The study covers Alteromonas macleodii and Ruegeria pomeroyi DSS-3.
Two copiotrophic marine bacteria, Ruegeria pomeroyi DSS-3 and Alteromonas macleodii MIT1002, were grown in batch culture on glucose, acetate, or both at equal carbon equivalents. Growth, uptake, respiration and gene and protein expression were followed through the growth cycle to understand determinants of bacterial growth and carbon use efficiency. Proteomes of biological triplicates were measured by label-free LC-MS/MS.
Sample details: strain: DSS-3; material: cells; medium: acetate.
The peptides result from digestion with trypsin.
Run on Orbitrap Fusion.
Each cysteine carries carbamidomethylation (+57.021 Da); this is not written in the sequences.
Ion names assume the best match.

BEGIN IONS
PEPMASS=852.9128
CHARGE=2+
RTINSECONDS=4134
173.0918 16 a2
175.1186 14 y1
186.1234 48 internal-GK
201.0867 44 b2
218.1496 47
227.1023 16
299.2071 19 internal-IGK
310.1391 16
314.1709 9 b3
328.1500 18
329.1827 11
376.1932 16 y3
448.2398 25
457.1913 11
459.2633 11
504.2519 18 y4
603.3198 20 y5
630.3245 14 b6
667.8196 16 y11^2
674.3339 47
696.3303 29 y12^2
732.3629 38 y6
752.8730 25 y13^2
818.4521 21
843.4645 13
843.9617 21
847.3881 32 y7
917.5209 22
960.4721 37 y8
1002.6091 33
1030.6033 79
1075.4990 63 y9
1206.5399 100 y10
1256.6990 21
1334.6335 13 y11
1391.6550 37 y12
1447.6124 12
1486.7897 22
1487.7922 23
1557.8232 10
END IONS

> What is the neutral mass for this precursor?
The m/z less the proton mass (1.00728), all multiplied by 2, is 1703.811 Da.

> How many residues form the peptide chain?
15 amino acid residues.

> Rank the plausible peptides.
AEIGKMDLDEVQSNR
Assignment confidence: almost certain
Apparently also in the isolation window: RPLPAGPEVLPETEAK (2+, m/z 852.47): y2 218.1496, y4 448.2398, y6 674.3339, b8 818.4521, b9 917.5209, b10 1030.6033, b12 1256.6990, b14 1486.7897, b15 1557.8232